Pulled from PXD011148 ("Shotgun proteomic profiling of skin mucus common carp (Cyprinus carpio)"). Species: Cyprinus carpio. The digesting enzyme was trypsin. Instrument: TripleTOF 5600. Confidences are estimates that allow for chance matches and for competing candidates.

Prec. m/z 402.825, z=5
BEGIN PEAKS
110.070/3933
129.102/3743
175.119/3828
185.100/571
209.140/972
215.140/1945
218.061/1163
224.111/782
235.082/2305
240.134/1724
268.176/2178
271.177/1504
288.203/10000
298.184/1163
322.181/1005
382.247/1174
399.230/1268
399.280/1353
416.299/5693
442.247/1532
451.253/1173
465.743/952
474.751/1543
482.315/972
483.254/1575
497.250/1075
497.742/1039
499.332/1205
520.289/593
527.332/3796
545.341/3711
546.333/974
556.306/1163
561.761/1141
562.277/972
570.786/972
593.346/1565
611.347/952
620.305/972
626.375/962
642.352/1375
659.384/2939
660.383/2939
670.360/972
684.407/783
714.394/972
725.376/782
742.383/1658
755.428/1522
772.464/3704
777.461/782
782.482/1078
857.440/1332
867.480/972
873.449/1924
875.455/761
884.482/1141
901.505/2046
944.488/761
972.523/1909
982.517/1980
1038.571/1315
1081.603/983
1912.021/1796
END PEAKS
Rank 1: TLVLEKQC(cam)HEKDLQLR
Confidence in the match: 0.90
Other possibilities: -
Modifications: carbamidomethylation on C8 | Formula: C86H148N26O27S | Backbone bonds with an ion: 6 of 15 | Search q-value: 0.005 | Neutral mass: 2009.089 Da
Interpreted peaks: y1 175.12, y2 288.20, y6 772.46, y7 901.51, y7(2+) 451.25, y8 1038.57, b2 215.14, b8 972.52, y2-NH3 271.18, y3-NH3 399.23, y6-NH3 755.43, y7-NH3 884.48, y7-H2O(2+) 442.25, immonium H 110.07